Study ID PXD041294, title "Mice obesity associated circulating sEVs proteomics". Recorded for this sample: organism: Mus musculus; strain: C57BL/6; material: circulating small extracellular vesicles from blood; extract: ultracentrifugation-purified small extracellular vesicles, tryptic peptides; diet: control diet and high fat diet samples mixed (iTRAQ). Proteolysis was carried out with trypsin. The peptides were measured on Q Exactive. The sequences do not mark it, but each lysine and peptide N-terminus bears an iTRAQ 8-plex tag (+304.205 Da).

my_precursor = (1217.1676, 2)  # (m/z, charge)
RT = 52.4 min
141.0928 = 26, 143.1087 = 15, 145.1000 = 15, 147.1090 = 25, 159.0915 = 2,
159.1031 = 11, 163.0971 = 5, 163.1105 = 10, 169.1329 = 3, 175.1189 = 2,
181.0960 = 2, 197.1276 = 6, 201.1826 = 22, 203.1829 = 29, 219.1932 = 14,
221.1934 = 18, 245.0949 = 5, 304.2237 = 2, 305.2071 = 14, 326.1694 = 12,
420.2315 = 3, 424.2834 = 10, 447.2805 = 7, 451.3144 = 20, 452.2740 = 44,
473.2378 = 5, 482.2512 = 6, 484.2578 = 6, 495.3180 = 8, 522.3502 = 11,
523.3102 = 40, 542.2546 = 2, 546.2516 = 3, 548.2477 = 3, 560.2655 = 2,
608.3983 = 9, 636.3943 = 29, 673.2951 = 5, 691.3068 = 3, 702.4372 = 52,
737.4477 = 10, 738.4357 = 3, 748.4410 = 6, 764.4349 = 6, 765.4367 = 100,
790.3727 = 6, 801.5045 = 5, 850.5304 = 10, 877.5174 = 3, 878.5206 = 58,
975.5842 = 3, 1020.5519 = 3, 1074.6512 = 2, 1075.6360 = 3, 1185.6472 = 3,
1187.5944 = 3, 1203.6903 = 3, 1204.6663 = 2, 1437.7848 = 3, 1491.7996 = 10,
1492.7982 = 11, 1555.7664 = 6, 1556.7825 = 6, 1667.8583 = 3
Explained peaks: 169.1329 = internal PV-CO, 197.1276 = internal PV, 305.2071 = cleaved tag, 326.1694 = internal PVE, 424.2834 = a1, 451.3144 = y1, 452.2740 = b1, 473.2378 = internal PVEF, 495.3180 = a2, 522.3502 = y2, 523.3102 = b2, 560.2655 = internal PVEFS, 608.3983 = a3, 636.3943 = b3, 737.4477 = a4, 765.4367 = b4, 850.5304 = a5, 878.5206 = b5, 975.5842 = b6, 1074.6512 = b7, 1203.6903 = b8, 1437.7848 = b10, 1491.7996 = y11-CH4SO, 1492.7982 = y11-CH4SO 13C
Plausible peptides:
  FALEIPVEFSM(ox)VPMAK - 55%
  FALEIPVEFSMVPM(ox)AK - 40%
These differ only in where the modification sits.